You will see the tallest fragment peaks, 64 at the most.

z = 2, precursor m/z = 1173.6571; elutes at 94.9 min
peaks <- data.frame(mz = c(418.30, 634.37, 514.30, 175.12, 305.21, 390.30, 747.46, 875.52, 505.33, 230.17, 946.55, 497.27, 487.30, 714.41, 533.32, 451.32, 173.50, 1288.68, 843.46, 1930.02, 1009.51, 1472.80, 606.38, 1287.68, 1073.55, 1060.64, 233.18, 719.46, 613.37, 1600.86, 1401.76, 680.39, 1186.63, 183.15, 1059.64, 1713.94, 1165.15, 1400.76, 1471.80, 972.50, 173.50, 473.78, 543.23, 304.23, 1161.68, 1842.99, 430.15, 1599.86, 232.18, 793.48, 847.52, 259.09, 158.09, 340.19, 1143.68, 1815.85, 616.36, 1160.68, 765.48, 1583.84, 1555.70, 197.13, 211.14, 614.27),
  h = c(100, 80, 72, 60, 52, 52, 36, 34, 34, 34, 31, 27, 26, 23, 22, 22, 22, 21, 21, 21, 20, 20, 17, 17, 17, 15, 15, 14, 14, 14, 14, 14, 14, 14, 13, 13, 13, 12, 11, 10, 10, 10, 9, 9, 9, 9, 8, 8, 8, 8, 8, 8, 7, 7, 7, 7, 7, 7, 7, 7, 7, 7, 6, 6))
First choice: [TMTpro]-LSEIQALTLTEETVPLER (0.99)
Elemental formula: C97[13C]7H177N23[15N]2O35
Theoretical neutral mass: 2345.3014 Da
Mass error: -0.8 ppm
Share of listed intensity explained: 73%
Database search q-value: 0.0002
Protein match: Protein arginine methyltransferase NDUFAF7, mitochondrial (Ndufaf7, Q5XI79)
Order not fixed by the main ion series: P15-E17
Ions assigned: {"158.09": "y1-NH3", "175.12": "y1", "183.15": "int PL-CO", "197.13": "int VP", "211.14": "int PL", "259.09": "int EE", "305.21": "tag ion", "340.19": "int PLE", "390.30": "a1", "418.30": "b1", "497.27": "y4-NH3", "505.33": "b2", "514.30": "y4", "606.38": "a3", "613.37": "y5", "616.36": "b3-H2O", "634.37": "b3", "714.41": "y6", "719.46": "a4", "747.46": "b4", "843.46": "y7", "847.52": "a5", "875.52": "b5", "946.55": "b6", "972.50": "y8", "1059.64": "b7", "1060.64": "b7 M+1", "1073.55": "y9", "1160.68": "b8", "1161.68": "b8 M+1", "1165.15": "p-NH3²⁺", "1186.63": "y10", "1287.68": "y11", "1288.68": "y11 M+1", "1400.76": "y12", "1401.76": "y12 M+1", "1471.80": "y13", "1599.86": "y14", "1600.86": "y14 M+1"}

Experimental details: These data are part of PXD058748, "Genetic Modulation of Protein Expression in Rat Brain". The sample was sourced from Rattus norvegicus. The sample: material: whole brain. Digestion: trypsin. Instrument used: Orbitrap Fusion. Fragmentation used: HCD.